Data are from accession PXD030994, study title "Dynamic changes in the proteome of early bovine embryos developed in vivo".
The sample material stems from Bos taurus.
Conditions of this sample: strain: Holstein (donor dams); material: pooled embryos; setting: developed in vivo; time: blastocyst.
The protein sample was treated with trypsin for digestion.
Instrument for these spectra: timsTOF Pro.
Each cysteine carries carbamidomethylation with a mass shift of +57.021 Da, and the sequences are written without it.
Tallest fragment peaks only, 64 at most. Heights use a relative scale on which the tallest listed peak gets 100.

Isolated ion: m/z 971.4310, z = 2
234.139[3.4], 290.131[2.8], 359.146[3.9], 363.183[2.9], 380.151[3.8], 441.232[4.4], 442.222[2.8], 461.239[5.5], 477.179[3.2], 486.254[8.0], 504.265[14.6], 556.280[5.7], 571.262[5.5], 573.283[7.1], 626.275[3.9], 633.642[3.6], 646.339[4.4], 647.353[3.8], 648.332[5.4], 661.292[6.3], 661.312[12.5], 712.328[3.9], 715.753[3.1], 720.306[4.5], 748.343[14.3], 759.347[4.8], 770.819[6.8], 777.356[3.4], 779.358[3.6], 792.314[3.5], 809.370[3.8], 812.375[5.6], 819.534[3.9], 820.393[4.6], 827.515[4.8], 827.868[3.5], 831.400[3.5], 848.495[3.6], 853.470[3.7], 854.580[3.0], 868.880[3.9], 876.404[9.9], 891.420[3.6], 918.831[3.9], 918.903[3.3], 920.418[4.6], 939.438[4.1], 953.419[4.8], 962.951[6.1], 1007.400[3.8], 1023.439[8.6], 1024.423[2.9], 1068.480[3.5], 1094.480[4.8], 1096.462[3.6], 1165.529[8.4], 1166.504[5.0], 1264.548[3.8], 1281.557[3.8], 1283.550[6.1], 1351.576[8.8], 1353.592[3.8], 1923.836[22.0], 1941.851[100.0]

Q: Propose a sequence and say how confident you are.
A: STTLTSGEAAM[Oxidation]QSPNSESK (prob. 99%)

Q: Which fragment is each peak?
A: 363.183: y3, 661.312: y6, 748.343: y7, 876.404: y8, 1023.439: y9, 1094.480: y10, 1165.529: y11, 1351.576: y13, 290.131: b3, 504.265: b5, 777.356: b8, 1281.557: b13, 868.880: y17-NH3++, 918.903: y18-H2O++, 486.254: b5-H2O, 573.283: b6-H2O, 759.347: b8-H2O, 1264.548: b13-NH3, 939.438: prec-CH4SO++

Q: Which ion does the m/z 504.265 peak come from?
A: The peak at m/z 504.265 belongs to b5, i.e. the first 5 residues (STTLT), charge 1+.